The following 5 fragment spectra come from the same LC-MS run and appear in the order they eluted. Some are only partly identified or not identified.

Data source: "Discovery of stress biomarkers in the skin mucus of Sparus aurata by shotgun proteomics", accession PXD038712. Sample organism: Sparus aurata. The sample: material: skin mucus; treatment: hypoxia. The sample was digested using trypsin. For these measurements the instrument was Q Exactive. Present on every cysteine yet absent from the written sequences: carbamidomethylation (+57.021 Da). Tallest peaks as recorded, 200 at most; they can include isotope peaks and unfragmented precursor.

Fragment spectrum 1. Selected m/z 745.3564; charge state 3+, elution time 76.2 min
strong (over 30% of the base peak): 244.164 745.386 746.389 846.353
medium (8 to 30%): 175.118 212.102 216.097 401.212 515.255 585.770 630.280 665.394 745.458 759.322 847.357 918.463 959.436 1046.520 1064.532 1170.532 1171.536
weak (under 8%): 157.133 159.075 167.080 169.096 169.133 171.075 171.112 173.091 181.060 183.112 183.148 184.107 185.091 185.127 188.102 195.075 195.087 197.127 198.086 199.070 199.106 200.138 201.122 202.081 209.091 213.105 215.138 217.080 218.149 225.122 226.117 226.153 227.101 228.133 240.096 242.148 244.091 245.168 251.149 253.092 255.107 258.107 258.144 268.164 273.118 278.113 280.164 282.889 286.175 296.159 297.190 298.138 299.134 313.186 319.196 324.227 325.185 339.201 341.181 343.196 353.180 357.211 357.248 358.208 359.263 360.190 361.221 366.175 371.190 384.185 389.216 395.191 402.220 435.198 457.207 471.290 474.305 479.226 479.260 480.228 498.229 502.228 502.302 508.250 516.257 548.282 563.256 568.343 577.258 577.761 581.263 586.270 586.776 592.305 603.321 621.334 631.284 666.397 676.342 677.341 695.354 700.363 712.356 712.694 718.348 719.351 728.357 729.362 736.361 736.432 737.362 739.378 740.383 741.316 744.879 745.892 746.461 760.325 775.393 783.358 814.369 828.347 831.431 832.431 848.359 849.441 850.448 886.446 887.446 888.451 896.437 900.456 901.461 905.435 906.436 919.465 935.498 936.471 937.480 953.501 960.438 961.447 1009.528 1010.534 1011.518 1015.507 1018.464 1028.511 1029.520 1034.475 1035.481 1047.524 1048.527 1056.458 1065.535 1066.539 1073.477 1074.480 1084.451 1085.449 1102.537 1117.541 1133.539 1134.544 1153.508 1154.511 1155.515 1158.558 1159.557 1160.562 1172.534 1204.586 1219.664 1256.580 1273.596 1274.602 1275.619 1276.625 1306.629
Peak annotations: y1+ = 175.12 | y3+ = 401.21 | y4+ = 515.26 | y5+ = 630.28 | y6+ = 759.32 | y7+ = 846.35 | y8+ = 959.44 | y9+ = 1073.48 | y10+ = 1170.53 | y10++ = 585.77 | b2+ = 258.11 | b3+ = 371.19 | b5+ = 621.33 | b6+ = 736.36 | b7+ = 849.44 | b8+ = 936.47 | b9+ = 1064.53 | b11+ = 1275.62 | y3-NH3+ = 384.19 | y4-NH3+ = 498.23 | y6-H2O+ = 741.32 | y7-H2O+ = 828.35 | y9-NH3+ = 1056.46 | y10-NH3+ = 1153.51 | y10-NH3++ = 577.26 | b2-H2O+ = 240.10 | b3-H2O+ = 353.18 | b5-H2O+ = 603.32 | b6-H2O+ = 718.35 | b7-H2O+ = 831.43 | b8-H2O+ = 918.46 | b9-H2O+ = 1046.52 | a3+ = 343.20 | internal LS-H2O = 183.11 | internal PN-CO = 184.11 | internal SE-H2O = 199.07 | internal PE-CO = 199.11 | internal NI-CO = 200.14 | internal LS = 201.12 | internal PE-H2O = 209.09 | internal PN = 212.10 | internal SE = 217.08 | internal QP = 226.12 | internal PE = 227.10 | internal NI = 228.13 | internal QI = 242.15 | internal IH = 251.15 | internal HD = 253.09 | internal PNI = 325.19 | internal IHD = 366.18 | internal IIHD = 479.26 | internal PN M+1 = 213.11 | y3+ M+1 = 402.22 | y4+ M+1 = 516.26 | y10-NH3++ M+1 = 577.76 | y10++ M+1 = 586.27 | y10++ M+2 = 586.78 | y5+ M+1 = 631.28 | b6-H2O+ M+1 = 719.35 | b6+ M+1 = 737.36 | y6+ M+1 = 760.33 | b7-H2O+ M+1 = 832.43 | y7+ M+1 = 847.36 | y7+ M+2 = 848.36 | b7+ M+1 = 850.45 | b8-H2O+ M+1 = 919.47 | b8+ M+1 = 937.48 | y8+ M+1 = 960.44 | y8+ M+2 = 961.45 | b9-H2O+ M+1 = 1047.52 | b9-H2O+ M+2 = 1048.53 | b9+ M+1 = 1065.54 | b9+ M+2 = 1066.54 | y9+ M+1 = 1074.48 | y10-NH3+ M+1 = 1154.51 | y10-NH3+ M+2 = 1155.52 | y10+ M+1 = 1171.54 | y10+ M+2 = 1172.53 | b11+ M+1 = 1276.63
Best match: EQIIHDLSQPNISEDNPER (prob. 90%)
Modified residues: none | Precursor error: -6.1 ppm | From protein: UDP-glucose 6-dehydrogenase (UGDH, A0A671TG35) | Protein positions: 374-392 | Taxon: Sparus aurata | Observed mass: 2233.047 Da | Order not fixed by the main ion series: E1-Q2, I4-H5, P17-E18
Likely interfering peptide: NTNGSQFFLCTAK, charge 2, m/z 744.35; its peaks: b2+ = 216.10 | y2+ = 218.15 | y3+ = 319.20 | y4+ = 479.23 | y5+ = 592.31 | y6+ = 739.38 | y7+ = 886.45 | y10+ = 1158.56

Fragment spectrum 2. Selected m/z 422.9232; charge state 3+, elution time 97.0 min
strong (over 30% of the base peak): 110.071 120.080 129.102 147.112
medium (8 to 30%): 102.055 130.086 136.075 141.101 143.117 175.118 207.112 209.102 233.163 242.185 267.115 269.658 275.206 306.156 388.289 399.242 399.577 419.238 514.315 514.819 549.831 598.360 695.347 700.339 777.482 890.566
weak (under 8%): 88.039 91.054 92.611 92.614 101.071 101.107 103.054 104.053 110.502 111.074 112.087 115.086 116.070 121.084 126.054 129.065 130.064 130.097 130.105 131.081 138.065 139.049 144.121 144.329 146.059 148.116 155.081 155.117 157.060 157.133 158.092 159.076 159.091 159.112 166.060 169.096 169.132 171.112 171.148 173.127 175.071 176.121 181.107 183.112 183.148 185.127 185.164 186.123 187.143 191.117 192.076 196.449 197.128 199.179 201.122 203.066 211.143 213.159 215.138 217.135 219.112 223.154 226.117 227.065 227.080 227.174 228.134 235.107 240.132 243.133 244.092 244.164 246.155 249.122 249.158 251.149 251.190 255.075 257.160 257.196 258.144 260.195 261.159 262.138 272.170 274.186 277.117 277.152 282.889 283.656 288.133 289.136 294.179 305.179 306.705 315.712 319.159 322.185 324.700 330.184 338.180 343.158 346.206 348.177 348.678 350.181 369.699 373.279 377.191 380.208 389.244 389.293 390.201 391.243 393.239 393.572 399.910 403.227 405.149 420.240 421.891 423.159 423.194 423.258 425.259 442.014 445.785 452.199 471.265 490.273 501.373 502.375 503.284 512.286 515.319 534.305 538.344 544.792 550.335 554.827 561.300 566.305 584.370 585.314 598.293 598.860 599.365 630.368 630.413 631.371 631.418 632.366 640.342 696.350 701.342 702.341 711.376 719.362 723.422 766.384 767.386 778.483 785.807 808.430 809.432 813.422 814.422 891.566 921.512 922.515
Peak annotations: y1+ = 147.11 | y2+ = 275.21 | y3+ = 388.29 | y4+ = 501.37 | y4++ = 251.19 | y5+ = 630.41 | y5++ = 315.71 | y6+ = 777.48 | y6++ = 389.24 | y7+ = 890.57 | y7++ = 445.79 | y8++ = 514.32 | y9++ = 549.83 | y10++ = 598.36 | y10+++ = 399.24 | b2+ = 169.10 | b3+ = 240.13 | b4+ = 377.19 | b5+ = 490.27 | b7+ = 766.38 | y1-H2O+ = 129.10 | y1-NH3+ = 130.09 | y2-H2O+ = 257.20 | y5-H2O++ = 306.71 | a2+ = 141.10 | internal PAH = 306.16 | internal AHL = 322.19 | internal LFE = 390.20 | internal PAHL = 419.24 | internal LFEI = 503.28 | internal PAHLF = 566.31 | internal PAHLFE = 695.35 | imm(K) = 101.11 | imm(E) = 102.06 | imm(H) = 110.07 | imm(F) = 120.08 | imm(H) M+1 = 111.07 | imm(F) M+1 = 121.08 | y1+ M+1 = 148.12 | y3+ M+1 = 389.29 | y10+++ M+1 = 399.58 | y10+++ M+2 = 399.91 | internal PAHL M+1 = 420.24 | y4+ M+1 = 502.38 | y8++ M+1 = 514.82 | y8++ M+2 = 515.32 | y9++ M+1 = 550.34 | y10++ M+1 = 598.86 | y10++ M+2 = 599.37 | y5+ M+1 = 631.42 | internal PAHLFE M+1 = 696.35 | b7+ M+1 = 767.39 | y6+ M+1 = 778.48 | y7+ M+1 = 891.57
Best match: APAHLFEIIKK (prob. 99%)
Modified residues: none | Precursor error: -1.4 ppm | From protein: calpain-2 (LOC115597148, A0A671YQ70) | Protein positions: 220-230 | Taxon: Sparus aurata | Observed mass: 1265.748 Da | Order not fixed by the main ion series: none

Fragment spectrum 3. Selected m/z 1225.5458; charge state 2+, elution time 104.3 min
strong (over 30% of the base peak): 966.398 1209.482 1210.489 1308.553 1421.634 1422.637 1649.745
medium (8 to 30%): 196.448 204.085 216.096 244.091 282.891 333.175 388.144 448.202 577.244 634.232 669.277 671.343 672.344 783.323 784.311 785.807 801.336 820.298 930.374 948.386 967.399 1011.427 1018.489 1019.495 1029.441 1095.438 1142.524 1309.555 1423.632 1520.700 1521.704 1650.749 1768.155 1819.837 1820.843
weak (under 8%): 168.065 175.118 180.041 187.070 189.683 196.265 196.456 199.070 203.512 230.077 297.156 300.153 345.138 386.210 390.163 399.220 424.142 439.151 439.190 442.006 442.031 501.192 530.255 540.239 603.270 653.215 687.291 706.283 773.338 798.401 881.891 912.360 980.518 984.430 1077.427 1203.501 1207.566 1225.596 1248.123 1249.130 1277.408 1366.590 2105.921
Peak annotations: y3+ = 333.18 | y4+ = 448.20 | y5+ = 577.24 | y6+ = 706.28 | y8+ = 966.40 | y9+ = 1095.44 | y10+ = 1209.48 | y11+ = 1308.55 | y12+ = 1421.63 | y13+ = 1520.70 | y14+ = 1649.75 | y16+ = 1819.84 | y20+ = 2105.92 | b2+ = 244.09 | b3+ = 345.14 | b9+ = 801.34 | b10+ = 930.37 | b11+ = 1029.44 | b12+ = 1142.52 | y8-H2O+ = 948.39 | y9-H2O+ = 1077.43 | b9-H2O+ = 783.32 | b9-NH3+ = 784.31 | b10-H2O+ = 912.36 | b11-H2O+ = 1011.43 | a2+ = 216.10 | a9+ = 773.34 | internal GE = 187.07 | internal GGD = 230.08 | internal GIE = 300.15 | internal EPY = 390.16 | internal GIEV = 399.22 | internal PYEED = 634.23 | y8+ M+1 = 967.40 | y10+ M+1 = 1210.49 | y11+ M+1 = 1309.56 | y12+ M+1 = 1422.64 | y12+ M+2 = 1423.63 | y13+ M+1 = 1521.70 | y14+ M+1 = 1650.75 | y16+ M+1 = 1820.84
Best match: NETGGGDGIEVLVNEPYEEDGEK (prob. 80%) / DQTGGGEGVEVLVNEPYEEDGEK (prob. 20%)
Observed mass: 2449.077 Da

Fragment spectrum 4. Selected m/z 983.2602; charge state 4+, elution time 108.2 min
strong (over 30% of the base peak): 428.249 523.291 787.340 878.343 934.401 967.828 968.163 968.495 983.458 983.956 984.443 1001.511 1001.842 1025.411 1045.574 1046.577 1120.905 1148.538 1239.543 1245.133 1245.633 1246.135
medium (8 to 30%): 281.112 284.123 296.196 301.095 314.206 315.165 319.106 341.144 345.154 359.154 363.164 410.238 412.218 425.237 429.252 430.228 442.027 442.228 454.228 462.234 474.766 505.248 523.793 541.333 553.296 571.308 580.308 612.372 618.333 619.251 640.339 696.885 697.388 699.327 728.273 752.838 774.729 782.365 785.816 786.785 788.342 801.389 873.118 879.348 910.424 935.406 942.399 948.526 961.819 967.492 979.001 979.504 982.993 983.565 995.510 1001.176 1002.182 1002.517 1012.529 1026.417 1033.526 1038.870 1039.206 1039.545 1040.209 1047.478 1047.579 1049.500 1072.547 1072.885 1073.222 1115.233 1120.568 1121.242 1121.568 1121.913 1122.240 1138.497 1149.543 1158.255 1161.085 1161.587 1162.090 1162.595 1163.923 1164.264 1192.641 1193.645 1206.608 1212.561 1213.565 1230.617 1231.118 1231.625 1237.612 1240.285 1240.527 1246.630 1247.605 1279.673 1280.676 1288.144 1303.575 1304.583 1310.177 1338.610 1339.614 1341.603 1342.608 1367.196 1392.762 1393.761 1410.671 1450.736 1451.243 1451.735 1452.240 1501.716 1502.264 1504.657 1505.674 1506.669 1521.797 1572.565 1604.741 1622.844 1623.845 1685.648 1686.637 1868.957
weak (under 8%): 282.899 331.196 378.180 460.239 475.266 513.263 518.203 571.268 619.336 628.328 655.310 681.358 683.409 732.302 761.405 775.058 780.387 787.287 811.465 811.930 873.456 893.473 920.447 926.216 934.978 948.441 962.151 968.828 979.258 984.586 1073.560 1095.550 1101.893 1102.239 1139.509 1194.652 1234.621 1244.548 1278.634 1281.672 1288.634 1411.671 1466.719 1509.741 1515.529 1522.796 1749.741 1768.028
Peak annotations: y3+ = 331.20 | y4+ = 428.25 | y5+ = 541.33 | y6+ = 612.37 | y7+ = 683.41 | y8+ = 811.47 | y9+ = 948.53 | y9++ = 474.77 | y10+ = 1045.57 | y10++ = 523.29 | y11+ = 1192.64 | y12+ = 1279.67 | y12++ = 640.34 | y13+ = 1392.76 | y13++ = 696.89 | y14+ = 1521.80 | y14++ = 761.41 | y15+ = 1622.84 | y15++ = 811.93 | y22++ = 1161.09 | y24++ = 1245.13 | y25+++ = 873.12 | y28++ = 1450.74 | y28+++ = 967.49 | y29+++ = 1001.18 | y30+++ = 1038.87 | y31+++ = 1072.55 | y33+++ = 1120.57 | b3+ = 314.21 | b5+ = 571.31 | b6+ = 628.33 | y4-H2O+ = 410.24 | b3-H2O+ = 296.20 | b4-H2O+ = 425.24 | b5-H2O+ = 553.30 | b10-H2O+ = 1012.53 | p-NH3++++ = 979.00 | internal PAD = 284.12 | internal ADK = 315.17 | internal PQD = 341.14 | internal TEQ = 359.15 | internal PADK = 412.22 | internal PQDI = 454.23 | internal PHQAA = 505.25 | internal PADKPA = 580.31 | internal PHQAAL = 618.33 | y4+ M+1 = 429.25 | y9++ M+1 = 475.27 | y10++ M+1 = 523.79 | internal PHQAAL M+1 = 619.34 | y13++ M+1 = 697.39 | y25+++ M+1 = 873.46 | p-NH3++++ M+1 = 979.26 | p-NH3++++ M+2 = 979.50 | y29+++ M+1 = 1001.51 | y29+++ M+2 = 1001.84 | y29+++ M+3 = 1002.18 | y30+++ M+1 = 1039.21 | y30+++ M+2 = 1039.55 | y10+ M+1 = 1046.58 | y10+ M+2 = 1047.58 | y31+++ M+1 = 1072.89 | y31+++ M+2 = 1073.22 | y31+++ M+3 = 1073.56 | y33+++ M+1 = 1120.91 | y33+++ M+2 = 1121.24 | y33+++ M+3 = 1121.57 | y22++ M+1 = 1161.59 | y22++ M+2 = 1162.09 | y22++ M+3 = 1162.60 | y11+ M+1 = 1193.65 | y11+ M+2 = 1194.65 | y24++ M+1 = 1245.63 | y24++ M+2 = 1246.14 | y24++ M+3 = 1246.63 | y12+ M+1 = 1280.68 | y12+ M+2 = 1281.67 | y13+ M+1 = 1393.76 | y28++ M+1 = 1451.24 | y28++ M+2 = 1451.74 | y28++ M+3 = 1452.24 | y14+ M+1 = 1522.80 | y15+ M+1 = 1623.85
Best match: VLTEQGSTITPADKPAPQDISSATELSFPHQAALPSPK (prob. 99%)
Modified residues: none | Precursor error: +1.5 ppm | From protein: Zgc:85932 (zgc:85932, A0A671WES0) | Protein positions: 491-528 | Taxon: Sparus aurata | Observed mass: 3929.012 Da | Order not fixed by the main ion series: V1-T3, E4-Q5, P11-D13, P15-A16, P17-A23, S36-K38

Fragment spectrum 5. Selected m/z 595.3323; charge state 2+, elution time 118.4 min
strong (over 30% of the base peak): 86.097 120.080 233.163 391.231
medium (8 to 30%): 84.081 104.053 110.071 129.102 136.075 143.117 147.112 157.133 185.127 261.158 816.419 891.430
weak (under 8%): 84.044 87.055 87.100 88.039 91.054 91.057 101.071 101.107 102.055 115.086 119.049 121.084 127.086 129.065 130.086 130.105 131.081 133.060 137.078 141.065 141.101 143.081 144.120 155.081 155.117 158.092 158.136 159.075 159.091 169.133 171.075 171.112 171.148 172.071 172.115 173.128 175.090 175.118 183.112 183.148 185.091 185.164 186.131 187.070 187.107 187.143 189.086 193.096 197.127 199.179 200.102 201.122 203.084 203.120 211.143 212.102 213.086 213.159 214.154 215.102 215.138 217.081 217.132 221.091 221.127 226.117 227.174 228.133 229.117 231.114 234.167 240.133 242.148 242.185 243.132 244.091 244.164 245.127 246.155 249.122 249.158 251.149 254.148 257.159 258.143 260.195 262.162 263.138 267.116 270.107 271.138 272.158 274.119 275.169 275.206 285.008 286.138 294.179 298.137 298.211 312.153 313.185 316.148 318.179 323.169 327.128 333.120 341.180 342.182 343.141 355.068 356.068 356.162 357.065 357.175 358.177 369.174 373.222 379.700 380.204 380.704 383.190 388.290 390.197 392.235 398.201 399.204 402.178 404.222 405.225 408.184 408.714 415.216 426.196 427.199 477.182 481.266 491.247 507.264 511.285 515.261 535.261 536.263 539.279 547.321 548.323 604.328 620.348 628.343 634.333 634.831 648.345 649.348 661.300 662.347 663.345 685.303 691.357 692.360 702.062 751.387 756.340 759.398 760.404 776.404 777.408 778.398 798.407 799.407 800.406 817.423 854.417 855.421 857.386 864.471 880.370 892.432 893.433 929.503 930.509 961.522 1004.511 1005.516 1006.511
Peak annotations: y1+ = 147.11 | y2+ = 294.18 | y3+ = 391.23 | y5+ = 547.32 | y6+ = 662.35 | y7+ = 759.40 | y7++ = 380.20 | y8+ = 816.42 | y8++ = 408.71 | y9+ = 929.50 | b2+ = 261.16 | y1-H2O+ = 129.10 | y1-NH3+ = 130.09 | y3-H2O+ = 373.22 | y8-H2O+ = 798.41 | a2+ = 233.16 | internal GP-CO = 127.09 | internal IG-CO = 143.12 | internal GP = 155.08 | internal VP-CO = 169.13 | internal IG = 171.11 | internal PD-CO = 185.09 | internal VP = 197.13 | internal LI-CO = 199.18 | internal PD = 213.09 | internal PF-CO = 217.13 | internal LI = 227.17 | internal PF = 245.13 | internal GVP = 254.15 | internal GPD = 270.11 | internal GPDG = 327.13 | internal PDGV = 369.17 | internal IGPD = 383.19 | imm(K-NH3) = 84.08 | imm(L/I) = 86.10 | imm(D) = 88.04 | imm(K) = 101.11 | imm(F) = 120.08 | imm(L/I) M+1 = 87.10 | imm(F) M+1 = 121.08 | y1-H2O+ M+1 = 130.11 | internal IG-CO M+1 = 144.12 | internal IG M+1 = 172.12 | a2+ M+1 = 234.17 | b2+ M+1 = 262.16 | y7++ M+1 = 380.70 | y3+ M+1 = 392.24 | y5+ M+1 = 548.32 | y6+ M+1 = 663.35 | y7+ M+1 = 760.40 | y8+ M+1 = 817.42 | y9+ M+1 = 930.51
Best match: FLIGPDGVPFK (prob. 99%)
Modified residues: none | Precursor error: -3.6 ppm | Observed mass: 1188.650 Da | Order not fixed by the main ion series: F1-L2, G7-V8
Likely interfering peptide: ALSDHHVYLEGTLLKPNMVTAGHSCPK, charge 5, m/z 595.90; its peaks: b2+ = 185.13 | y2+ = 244.16 | b3+ = 272.16 | b6+ = 661.30 | y6+ = 685.30 | y7+ = 756.34 | y8+ = 857.39